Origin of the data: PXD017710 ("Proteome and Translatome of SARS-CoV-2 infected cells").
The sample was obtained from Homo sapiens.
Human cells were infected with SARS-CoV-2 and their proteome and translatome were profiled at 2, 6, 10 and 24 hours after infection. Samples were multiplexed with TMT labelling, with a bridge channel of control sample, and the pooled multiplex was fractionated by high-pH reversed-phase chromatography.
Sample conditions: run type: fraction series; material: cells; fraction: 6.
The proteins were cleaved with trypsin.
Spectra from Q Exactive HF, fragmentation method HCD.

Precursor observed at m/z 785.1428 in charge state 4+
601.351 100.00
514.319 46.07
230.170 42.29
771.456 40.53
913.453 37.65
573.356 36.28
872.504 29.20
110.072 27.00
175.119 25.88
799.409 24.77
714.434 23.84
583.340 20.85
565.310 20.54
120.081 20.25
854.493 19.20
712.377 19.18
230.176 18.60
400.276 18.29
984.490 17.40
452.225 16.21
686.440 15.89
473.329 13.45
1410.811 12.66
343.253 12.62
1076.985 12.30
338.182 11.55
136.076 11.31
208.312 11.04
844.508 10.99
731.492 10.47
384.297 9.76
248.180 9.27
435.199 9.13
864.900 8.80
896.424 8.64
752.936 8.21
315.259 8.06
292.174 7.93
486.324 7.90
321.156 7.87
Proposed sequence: (+229.16)-LGNSIGTLTAHDRDEENTANSFLNYR - confident, 99%
PTMs: a TMT 6/10/11-plex tag on the N-terminus
Monoisotopic mass: 3136.5377 Da
Mass error: +1.4 ppm
Share of listed intensity explained: 88%
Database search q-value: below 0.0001
Source protein: Cadherin-17 (CDH17, Q12864)
Taxon: Homo sapiens
Assignments:
y1 175.119
y2 338.182
y3 452.225
y4 565.310
y5 712.377
y6 799.409
y7 913.453
y8 984.490
y14^2+ 864.900
y18^2+ 1076.985
b1 343.253
b2 400.276
b3 514.319
b4 601.351
b5 714.434
b6 771.456
b7 872.504
y2-17 321.156
y3-17 435.199
y7-17 896.424
b4-18 583.340
b7-18 854.493
a1 315.259
a3 486.324
a4 573.356
a5 686.440
a7 844.508
immonium H 110.072
immonium F 120.081
immonium Y 136.076
whole tag 230.170